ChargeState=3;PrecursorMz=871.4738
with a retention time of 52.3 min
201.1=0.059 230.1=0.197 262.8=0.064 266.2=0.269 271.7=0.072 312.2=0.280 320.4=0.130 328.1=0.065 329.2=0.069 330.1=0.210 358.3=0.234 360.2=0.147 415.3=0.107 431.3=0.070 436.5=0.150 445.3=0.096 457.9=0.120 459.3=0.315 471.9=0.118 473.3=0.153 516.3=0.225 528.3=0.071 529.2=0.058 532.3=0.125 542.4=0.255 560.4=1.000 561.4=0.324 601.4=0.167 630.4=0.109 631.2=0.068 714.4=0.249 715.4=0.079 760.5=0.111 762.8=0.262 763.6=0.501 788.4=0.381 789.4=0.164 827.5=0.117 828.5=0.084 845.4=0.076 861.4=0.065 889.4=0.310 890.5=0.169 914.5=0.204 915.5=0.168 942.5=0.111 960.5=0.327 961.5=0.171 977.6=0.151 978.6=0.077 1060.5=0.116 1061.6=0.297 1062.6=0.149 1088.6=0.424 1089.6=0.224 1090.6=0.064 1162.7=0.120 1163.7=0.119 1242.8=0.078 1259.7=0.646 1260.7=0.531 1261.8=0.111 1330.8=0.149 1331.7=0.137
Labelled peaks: y3 +GQR 360.2 | y4 +I 473.3 | y5 +Q 601.4 | y6 +L 714.4 | y7 +L 827.5 | y8 +S 914.5 | y8 2+ 457.9 | y9 +F 1061.6 | y10 +T 1162.7 | y11 +P 1259.7 | y11 2+ 630.4 | y12 +A 1330.8 | y14 2+ +PP 762.8 | b1 +[TMT6plex]-Q 358.3 | b2 +T 459.3 | b2 2+ 230.1 | b3 +T 560.4 | b4 2+ +P 329.2 | b5 +M 788.4 | b6 +T 889.4 | b6 2+ 445.3 | b7 +A 960.5 | b8 +Q 1088.6 | b3-H2O 542.4 | b7-H2O 942.5 | a2 431.3 | a3 532.3 | a6 861.4 | a8 1060.5 | b3 isotope 561.4 | y6 isotope 715.4 | b5 isotope 789.4 | b6 isotope 890.5 | b7 isotope 961.5 | y9 isotope 1062.6 | b8 isotope 1089.6 | y11 isotope 1260.7 | y12 isotope 1331.7
Putative IDs:
- [TMT6plex]-QTTPMTAQPPAPTFSLLQIGQR (confidence 99%)
Modified residues: a TMT 6/10/11-plex tag on the N-terminus
Chemical formula: C113[13C]4H191N30[15N]O34S
Monoisotopic mass: 2611.3995 Da
Explained intensity: 72%
Organism: Mus musculus

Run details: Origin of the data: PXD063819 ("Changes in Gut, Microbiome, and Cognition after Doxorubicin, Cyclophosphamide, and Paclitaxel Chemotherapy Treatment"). Sample: Mus musculus. Protein cleavage by trypsin. What were the spectra measured on? Orbitrap Eclipse. Fragment masses are of low resolution, good to about 0.5 m/z.